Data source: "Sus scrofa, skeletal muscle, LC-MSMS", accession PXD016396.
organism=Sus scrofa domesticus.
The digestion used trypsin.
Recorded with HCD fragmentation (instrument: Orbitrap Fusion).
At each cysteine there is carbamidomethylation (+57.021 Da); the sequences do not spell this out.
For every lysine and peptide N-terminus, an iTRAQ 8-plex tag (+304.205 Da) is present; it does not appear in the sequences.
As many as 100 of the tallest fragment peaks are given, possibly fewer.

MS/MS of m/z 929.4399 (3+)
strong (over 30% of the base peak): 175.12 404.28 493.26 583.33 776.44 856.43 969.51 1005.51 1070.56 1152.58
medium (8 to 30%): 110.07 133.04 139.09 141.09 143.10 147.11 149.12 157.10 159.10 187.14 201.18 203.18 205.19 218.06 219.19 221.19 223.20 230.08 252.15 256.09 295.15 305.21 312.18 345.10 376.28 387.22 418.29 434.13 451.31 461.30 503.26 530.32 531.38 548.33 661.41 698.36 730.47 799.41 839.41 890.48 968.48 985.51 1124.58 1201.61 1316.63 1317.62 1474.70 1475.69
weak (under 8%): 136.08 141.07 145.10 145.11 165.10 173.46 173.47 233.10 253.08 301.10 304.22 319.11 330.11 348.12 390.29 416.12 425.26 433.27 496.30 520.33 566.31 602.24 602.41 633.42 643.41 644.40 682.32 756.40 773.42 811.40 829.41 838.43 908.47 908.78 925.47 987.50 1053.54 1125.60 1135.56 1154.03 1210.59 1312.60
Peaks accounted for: immonium H = 110.07, immonium C(cam) = 133.04, y1 = 175.12, CG internal = 218.06, DN internal = 230.08, MT internal = 233.10, y2-NH3 = 295.15, CGT-H2O internal = 301.10, y2 = 312.18, CGT internal = 319.11, TDM-H2O internal = 330.11, DND internal = 345.10, TDM internal = 348.12, a1 = 376.28, b1 = 404.28, y3 = 425.26, CGTD internal = 434.13, b2 = 461.30, y4 = 496.30, a3 = 520.33, b3-H2O = 530.32, b3 = 548.33, y5-NH3 = 566.31, y5 = 583.33, a4 = 633.42, b4-H2O = 643.41, b4 = 661.41, y6 = 698.36, b5 = 776.44, y7 = 799.41, y8-H2O = 838.43, y8-NH3 = 839.41, y8 = 856.43, b6 = 890.48, y9 = 969.51, b7-H2O = 987.50, b7 = 1005.51, y10-NH3 = 1053.54, y10 = 1070.56, a8 = 1124.58, b8-NH3 = 1135.56, b8 = 1152.58, y11 = 1201.61, b9 = 1312.60, y12 = 1316.63, y14 = 1474.70, y14 iso1 = 1475.69
Leading candidate: VGSIDNDFCGTDMTIGTDSALHR
Confidence: almost certain, 99%
Runners-up: n/a
Modified residues: only the fixed ones
Chemical formula: C108[13C]7H184N33[15N]O42S2
Precursor error: +0.9 ppm
Bond coverage: 21 of 22
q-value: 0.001
Residues the ladder does not order: G10-T11